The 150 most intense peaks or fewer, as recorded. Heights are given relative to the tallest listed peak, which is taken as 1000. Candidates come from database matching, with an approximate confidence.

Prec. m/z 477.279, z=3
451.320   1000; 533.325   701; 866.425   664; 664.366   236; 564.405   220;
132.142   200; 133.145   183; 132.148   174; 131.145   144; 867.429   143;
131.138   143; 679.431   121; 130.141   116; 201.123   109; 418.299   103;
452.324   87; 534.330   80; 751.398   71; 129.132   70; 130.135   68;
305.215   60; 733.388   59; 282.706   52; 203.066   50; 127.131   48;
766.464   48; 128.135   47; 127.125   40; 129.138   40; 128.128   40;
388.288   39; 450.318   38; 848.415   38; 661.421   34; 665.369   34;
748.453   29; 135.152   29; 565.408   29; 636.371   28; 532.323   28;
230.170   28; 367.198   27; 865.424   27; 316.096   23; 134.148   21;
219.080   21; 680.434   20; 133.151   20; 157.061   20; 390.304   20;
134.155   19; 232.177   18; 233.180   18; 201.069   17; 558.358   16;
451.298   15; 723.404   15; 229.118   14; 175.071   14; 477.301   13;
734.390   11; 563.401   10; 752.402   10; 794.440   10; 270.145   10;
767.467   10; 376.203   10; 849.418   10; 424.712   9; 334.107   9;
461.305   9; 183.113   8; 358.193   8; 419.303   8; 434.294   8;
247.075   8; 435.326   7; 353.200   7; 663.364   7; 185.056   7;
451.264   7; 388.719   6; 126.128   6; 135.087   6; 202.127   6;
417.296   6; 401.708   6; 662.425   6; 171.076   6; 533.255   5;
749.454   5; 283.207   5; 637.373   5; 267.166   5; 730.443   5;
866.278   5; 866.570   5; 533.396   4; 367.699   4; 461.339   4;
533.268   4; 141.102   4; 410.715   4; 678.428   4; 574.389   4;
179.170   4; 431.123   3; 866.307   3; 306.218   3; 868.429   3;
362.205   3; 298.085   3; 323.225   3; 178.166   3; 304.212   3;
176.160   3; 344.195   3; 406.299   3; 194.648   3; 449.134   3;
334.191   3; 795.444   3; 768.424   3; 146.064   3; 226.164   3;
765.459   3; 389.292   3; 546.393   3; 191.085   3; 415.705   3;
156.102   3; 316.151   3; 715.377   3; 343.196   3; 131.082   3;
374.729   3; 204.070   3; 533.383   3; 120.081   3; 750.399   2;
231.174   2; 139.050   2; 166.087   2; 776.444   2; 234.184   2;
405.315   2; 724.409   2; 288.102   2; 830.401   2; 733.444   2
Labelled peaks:
451.32 → y1 +K[+304.2071]
226.16 → y1^2
564.41 → y2 +L
282.71 → y2^2
679.43 → y3 +D
766.46 → y4 +S
418.30 → b1 +[+304.2071]-L
533.33 → b2 +D
664.37 → b3 +M
751.40 → b4 +S
866.43 → b5 +D
434.29 → y1-NH3
546.39 → y2-H2O
661.42 → y3-H2O
748.45 → y4-H2O
374.73 → y4-H2O^2
733.39 → b4-H2O
848.42 → b5-H2O
390.30 → a1
636.37 → a3
723.40 → a4
175.07 → internal SD-CO
185.06 → internal SD-H2O
191.09 → internal MS-CO
201.07 → internal MS-H2O
201.12 → internal DL-CO
203.07 → internal SD
219.08 → internal MS
229.12 → internal DL
247.08 → internal DM
316.10 → internal DMS-H2O
316.15 → internal SDL
334.11 → internal DMS
449.13 → internal DMSD
305.22 → whole tag
126.13 → reporter
127.13 → reporter
127.13 → reporter
128.13 → reporter
128.14 → reporter
129.13 → reporter
129.14 → reporter
130.14 → reporter
130.14 → reporter
131.14 → reporter
131.15 → reporter
132.14 → reporter
132.15 → reporter
133.15 → reporter
133.15 → reporter
134.15 → reporter
134.16 → reporter
135.15 → reporter
202.13 → internal DL-CO 13C
204.07 → internal SD 13C
283.21 → y2^2 13C
306.22 → whole tag 13C
419.30 → b1 13C
452.32 → y1 13C
534.33 → b2 13C
565.41 → y2 13C
637.37 → a3 13C
662.43 → y3-H2O 13C
665.37 → b3 13C
680.43 → y3 13C
724.41 → a4 13C
734.39 → b4-H2O 13C
749.45 → y4-H2O 13C
752.40 → b4 13C
767.47 → y4 13C
849.42 → b5-H2O 13C
867.43 → b5 13C
868.43 → b5 13C2
Putative IDs:
  [+304.2071]-LDMSDLK[+304.2071]	98%
Theoretical neutral mass: 1428.8143 Da
Explained intensity: 91%
Precursor neutral mass: 1428.815 Da
Stretches of unproven order: none

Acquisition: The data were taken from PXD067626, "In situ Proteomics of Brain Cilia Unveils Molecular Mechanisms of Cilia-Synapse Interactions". The biological source of the sample is Mus musculus. Sample details: extract: streptavidin-enriched biotinylated proteins; fraction: fraction 6. The proteins had been digested by trypsin. Which fragmentation method? HCD.